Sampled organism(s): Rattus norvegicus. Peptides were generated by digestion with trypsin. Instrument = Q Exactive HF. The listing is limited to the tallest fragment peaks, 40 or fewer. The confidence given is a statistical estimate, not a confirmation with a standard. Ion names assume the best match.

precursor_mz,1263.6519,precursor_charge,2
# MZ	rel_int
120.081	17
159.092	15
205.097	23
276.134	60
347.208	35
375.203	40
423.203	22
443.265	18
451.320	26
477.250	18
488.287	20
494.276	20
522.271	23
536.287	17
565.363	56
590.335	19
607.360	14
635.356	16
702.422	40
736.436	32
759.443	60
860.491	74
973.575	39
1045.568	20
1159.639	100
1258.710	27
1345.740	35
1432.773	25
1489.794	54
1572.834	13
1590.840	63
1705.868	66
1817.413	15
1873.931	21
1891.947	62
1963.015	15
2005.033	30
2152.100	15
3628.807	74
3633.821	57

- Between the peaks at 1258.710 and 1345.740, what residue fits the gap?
  Gap of 87.030 observed, consistent with residue mass 87.032 for serine (S).

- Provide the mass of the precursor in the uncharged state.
  M = (m/z − 1.00728) × 2 = 2525.289 Da.

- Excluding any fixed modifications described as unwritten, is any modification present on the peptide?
  Yes. Present: a TMTpro tag on K21.

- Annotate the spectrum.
  1159.64,y8
860.49,y5
1705.87,y14
1590.84,y13
1891.95,y15
276.13,b3
759.44,y4
565.36,y2
1489.79,y12
702.42,y3
375.20,b4
973.58,y6
1345.74,y10
347.21,a4
2005.03,y16
1258.71,y9
451.32,y1
1432.77,y11
522.27,b5
205.10,b2
1873.93,y15-18
494.28,a5
120.08,F immonium
635.36,b6
2152.10,y17
159.09,W immonium
607.36,a6
1572.83,y13-18

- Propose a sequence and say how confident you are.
  1. FGAVFLWDTGSSVGEITGHNK(+304.21): very strong, 99%

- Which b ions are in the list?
  b2, b3, b4, b5 and b6.